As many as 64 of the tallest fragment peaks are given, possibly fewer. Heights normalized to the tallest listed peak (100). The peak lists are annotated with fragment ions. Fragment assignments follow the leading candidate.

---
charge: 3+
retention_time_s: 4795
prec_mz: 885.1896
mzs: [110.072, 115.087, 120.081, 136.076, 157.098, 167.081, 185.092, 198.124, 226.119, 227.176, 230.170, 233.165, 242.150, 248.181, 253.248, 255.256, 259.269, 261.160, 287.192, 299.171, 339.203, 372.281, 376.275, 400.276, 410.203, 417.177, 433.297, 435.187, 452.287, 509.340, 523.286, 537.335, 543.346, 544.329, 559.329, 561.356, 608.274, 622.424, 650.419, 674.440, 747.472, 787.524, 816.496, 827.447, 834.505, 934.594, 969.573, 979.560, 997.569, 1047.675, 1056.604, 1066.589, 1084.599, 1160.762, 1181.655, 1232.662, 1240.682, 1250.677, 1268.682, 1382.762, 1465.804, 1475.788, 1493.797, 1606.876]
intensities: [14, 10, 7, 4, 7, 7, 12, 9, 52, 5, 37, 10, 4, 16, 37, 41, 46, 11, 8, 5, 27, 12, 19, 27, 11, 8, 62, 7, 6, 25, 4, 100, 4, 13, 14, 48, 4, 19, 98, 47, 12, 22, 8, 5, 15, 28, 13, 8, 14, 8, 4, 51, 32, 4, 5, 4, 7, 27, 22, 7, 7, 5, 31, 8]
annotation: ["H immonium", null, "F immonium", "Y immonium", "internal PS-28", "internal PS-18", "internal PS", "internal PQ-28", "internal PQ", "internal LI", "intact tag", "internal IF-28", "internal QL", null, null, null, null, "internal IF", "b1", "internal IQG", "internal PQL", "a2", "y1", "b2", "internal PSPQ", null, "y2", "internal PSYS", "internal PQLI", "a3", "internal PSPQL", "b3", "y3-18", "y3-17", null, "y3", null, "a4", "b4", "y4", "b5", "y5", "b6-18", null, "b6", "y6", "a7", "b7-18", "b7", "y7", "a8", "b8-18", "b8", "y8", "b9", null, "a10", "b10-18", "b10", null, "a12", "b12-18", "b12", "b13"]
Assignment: [+229.1629]-GLHLPSYSPSPQLIFIIQGK[+229.1629] [near certain, 99%]
Formula: C120[13C]8H203N27[15N]2O31 | Error: +2.3 ppm | Share of listed intensity explained: 85% | Bond coverage: 18 of 19 | Cleavage: one end was not made by the enzyme

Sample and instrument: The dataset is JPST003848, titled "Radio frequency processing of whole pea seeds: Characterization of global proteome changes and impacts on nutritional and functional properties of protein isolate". The origin of the sample is Lathyrus oleraceus subsp. oleraceus. Sample conditions: material: seed protein isolate. Proteins were proteolysed with trypsin. The experiment used Q Exactive as its mass spectrometer.